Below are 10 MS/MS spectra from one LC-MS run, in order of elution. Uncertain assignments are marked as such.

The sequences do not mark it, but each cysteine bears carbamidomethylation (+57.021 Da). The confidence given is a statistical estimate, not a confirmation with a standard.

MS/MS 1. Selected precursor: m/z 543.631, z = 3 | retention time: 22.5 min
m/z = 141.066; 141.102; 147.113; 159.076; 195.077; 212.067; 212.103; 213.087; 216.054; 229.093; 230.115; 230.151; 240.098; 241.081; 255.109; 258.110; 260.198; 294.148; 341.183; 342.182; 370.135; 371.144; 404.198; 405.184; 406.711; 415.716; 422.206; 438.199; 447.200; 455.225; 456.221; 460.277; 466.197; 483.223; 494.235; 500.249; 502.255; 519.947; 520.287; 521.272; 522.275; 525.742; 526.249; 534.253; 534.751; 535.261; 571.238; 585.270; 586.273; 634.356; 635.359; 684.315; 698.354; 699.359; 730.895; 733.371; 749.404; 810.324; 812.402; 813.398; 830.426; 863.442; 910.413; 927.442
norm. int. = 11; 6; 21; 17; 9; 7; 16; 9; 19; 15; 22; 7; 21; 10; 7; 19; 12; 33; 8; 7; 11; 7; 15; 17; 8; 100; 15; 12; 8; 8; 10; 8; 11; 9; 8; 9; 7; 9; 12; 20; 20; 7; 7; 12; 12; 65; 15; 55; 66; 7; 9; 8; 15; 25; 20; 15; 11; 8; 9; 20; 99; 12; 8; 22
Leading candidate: unidentified
Some peaks fit a peptide that may have been co-isolated: GTNNLYQM[+15.9949]K [z=2] - y1 at 147.11, b2 at 159.08, y2 at 294.15, y3 at 422.21, b5 at 500.25, y4 at 585.27, y5 at 698.35, y6 at 812.40

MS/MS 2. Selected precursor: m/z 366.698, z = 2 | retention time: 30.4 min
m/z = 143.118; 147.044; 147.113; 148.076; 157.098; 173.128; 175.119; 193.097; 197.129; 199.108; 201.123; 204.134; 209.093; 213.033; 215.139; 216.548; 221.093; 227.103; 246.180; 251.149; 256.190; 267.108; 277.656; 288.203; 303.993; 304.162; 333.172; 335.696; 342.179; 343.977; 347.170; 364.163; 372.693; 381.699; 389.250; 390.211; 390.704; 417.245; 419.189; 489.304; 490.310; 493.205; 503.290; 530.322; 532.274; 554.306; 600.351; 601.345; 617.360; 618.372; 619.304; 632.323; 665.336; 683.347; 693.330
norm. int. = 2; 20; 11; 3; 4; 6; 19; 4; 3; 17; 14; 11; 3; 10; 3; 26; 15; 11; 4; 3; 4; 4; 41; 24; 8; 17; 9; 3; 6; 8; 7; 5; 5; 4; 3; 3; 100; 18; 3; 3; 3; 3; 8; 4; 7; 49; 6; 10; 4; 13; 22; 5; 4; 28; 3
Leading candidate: not identified

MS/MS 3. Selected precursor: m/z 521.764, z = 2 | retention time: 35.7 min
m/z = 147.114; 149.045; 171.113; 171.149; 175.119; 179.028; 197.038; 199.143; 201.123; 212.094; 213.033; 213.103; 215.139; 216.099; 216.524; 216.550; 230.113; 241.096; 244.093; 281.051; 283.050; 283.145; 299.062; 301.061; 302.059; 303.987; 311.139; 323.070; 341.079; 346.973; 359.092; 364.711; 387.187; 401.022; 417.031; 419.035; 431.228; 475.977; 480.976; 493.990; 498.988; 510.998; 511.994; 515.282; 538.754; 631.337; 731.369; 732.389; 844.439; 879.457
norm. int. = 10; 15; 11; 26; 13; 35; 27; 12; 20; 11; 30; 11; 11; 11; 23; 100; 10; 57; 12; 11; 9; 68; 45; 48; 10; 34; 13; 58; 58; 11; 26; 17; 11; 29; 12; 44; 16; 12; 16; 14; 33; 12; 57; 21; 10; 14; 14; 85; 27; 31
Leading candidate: YFTNIQEK
Probability: 75%
Fragment assignments: y1 at 147.11, a2 at 283.15, b2 at 311.14, y3-NH3 at 387.19, y7-H2O^2 at 431.23, y5 at 631.34, y6 at 732.39, y7 at 879.46

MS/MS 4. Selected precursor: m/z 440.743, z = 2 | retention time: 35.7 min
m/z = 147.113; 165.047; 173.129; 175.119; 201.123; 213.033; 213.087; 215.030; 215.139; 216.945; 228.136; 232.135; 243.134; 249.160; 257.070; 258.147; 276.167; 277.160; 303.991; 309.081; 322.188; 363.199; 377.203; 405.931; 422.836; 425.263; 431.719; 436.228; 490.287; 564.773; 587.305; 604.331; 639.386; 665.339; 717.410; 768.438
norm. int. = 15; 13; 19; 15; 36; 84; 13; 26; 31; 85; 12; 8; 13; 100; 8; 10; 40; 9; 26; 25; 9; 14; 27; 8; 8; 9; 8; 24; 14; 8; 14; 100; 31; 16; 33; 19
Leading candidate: YINLTEK
Probability: 90%
Modified residues: none | Backbone bonds with an ion: 5 of 6 | Species: Danio rerio
Fragment assignments: y1 at 147.11, a2 at 249.16, y2-H2O at 258.15, a3 at 363.20, y3 at 377.20, y4 at 490.29, y5-NH3 at 587.31, y5 at 604.33, y6 at 717.41

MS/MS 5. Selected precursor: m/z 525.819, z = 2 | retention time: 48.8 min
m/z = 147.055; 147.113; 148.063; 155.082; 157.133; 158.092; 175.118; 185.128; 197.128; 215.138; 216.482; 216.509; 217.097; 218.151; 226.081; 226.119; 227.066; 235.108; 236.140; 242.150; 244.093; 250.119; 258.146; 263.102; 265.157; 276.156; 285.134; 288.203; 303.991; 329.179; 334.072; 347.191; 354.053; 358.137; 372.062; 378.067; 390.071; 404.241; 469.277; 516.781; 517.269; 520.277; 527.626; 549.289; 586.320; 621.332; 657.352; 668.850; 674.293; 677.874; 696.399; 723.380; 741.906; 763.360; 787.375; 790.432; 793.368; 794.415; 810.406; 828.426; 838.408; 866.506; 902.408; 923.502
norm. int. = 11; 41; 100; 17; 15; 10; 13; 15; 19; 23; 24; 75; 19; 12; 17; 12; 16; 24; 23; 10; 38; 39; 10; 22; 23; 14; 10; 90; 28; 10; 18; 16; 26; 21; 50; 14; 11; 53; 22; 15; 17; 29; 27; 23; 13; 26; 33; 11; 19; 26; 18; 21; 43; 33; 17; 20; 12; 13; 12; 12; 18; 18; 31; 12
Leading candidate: LAGIHDAILK
Probability: 55%
Fragment assignments: y1 at 147.11, a2 at 157.13, b2 at 185.13, b3 at 242.15, y9^2 at 469.28, y6 at 696.40, y8 at 866.51

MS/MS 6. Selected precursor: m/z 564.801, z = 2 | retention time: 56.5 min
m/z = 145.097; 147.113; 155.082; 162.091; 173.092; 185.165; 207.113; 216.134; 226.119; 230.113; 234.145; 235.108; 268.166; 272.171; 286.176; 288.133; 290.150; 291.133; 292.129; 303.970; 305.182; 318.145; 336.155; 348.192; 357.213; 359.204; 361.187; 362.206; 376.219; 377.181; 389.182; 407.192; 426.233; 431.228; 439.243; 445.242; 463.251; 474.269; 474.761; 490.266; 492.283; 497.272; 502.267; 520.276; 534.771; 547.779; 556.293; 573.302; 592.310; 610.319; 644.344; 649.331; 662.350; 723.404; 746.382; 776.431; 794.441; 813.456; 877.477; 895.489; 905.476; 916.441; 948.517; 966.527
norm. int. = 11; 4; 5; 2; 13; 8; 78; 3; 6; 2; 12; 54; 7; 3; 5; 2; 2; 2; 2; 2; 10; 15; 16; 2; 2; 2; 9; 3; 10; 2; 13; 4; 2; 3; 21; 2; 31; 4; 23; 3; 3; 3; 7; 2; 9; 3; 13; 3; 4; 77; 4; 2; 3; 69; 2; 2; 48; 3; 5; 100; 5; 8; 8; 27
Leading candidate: not identified
Some peaks fit a peptide that may have been co-isolated: YATALFSAASK [z=2] - y1 at 147.11, y2 at 234.15, b2 at 235.11, y3 at 305.18, b3 at 336.16, y4 at 376.22, b4 at 407.19, y5 at 463.25, b5 at 520.28, y6 at 610.32, y7 at 723.40, y8 at 794.44, y9 at 895.49, y10 at 966.53

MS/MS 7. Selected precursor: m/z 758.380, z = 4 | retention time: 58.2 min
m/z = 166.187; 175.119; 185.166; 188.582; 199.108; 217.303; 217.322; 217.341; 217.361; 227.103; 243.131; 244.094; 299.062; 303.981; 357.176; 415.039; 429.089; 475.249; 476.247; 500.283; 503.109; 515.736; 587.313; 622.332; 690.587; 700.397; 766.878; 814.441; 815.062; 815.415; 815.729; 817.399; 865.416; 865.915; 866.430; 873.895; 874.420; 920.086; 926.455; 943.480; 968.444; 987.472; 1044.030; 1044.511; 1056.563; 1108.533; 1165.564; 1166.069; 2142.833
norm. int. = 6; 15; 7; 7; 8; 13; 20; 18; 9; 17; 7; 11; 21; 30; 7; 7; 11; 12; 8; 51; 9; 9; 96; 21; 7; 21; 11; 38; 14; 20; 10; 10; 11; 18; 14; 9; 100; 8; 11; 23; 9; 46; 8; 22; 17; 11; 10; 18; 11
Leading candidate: unidentified

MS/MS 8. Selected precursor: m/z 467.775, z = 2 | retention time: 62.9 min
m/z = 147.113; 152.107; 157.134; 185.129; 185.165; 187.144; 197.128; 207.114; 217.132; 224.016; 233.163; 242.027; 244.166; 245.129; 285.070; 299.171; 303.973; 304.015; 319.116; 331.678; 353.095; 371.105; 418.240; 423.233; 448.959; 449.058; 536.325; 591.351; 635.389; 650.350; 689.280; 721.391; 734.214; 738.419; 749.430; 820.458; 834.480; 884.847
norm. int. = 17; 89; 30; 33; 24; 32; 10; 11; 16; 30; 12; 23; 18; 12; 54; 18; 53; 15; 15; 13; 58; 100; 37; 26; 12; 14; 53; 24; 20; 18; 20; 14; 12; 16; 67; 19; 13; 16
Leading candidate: VPFIYAPK
Probability: 85%
Modified residues: none | Backbone bonds with an ion: 5 of 7 | Species: Danio rerio
Fragment assignments: y1 at 147.11, b2 at 197.13, y2 at 244.17, y7^2 at 418.24, y5 at 591.35, y6-NH3 at 721.39, y6 at 738.42

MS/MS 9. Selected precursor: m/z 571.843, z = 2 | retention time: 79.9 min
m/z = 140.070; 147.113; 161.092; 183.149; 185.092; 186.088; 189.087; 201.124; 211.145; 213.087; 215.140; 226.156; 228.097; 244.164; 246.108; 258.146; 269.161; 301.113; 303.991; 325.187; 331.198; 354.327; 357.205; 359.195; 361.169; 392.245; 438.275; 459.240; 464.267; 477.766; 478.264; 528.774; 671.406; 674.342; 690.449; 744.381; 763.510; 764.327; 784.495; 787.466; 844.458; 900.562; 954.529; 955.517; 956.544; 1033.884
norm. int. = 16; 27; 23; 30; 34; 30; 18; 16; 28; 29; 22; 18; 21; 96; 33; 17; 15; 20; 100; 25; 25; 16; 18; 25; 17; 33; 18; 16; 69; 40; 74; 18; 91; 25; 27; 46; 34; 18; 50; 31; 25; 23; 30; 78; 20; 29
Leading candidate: TSGILPNILSK
Probability: 80%
Fragment assignments: y1 at 147.11, a2 at 161.09, b2 at 189.09, b3-H2O at 228.10, b3 at 246.11, a4 at 331.20, b4 at 359.20, y6 at 671.41, y7 at 784.50

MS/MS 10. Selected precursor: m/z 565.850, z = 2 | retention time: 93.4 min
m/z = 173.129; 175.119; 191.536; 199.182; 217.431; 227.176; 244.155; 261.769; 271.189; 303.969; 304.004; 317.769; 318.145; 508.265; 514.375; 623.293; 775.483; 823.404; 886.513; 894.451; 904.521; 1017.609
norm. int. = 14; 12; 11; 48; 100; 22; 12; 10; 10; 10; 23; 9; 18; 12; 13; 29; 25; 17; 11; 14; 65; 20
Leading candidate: ILENFIIIR
Probability: 95%
Modified residues: none | Backbone bonds with an ion: 5 of 8 | Species: Danio rerio
Fragment assignments: y1 at 175.12, a2 at 199.18, b2 at 227.18, y4 at 514.38, y6 at 775.48, y7-H2O at 886.51, y7 at 904.52, y8 at 1017.61

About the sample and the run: The sample originates from Danio rerio. Outer segments isolated from dissected retinae, sucrose gradient enrichment, iST kit digestion (trypsin), iRT spike-in; nanoLC C18 (M-Class) on Q Exactive HF-X, DDA top20 HCD, label-free quantification. Sample details: material: photoreceptor outer segments (retina); genotype: bbs1 knockout; time: adult, 5 months; extract: sucrose gradient enriched outer segments. The enzyme used for digestion was trypsin. Note that fragmentation was by HCD.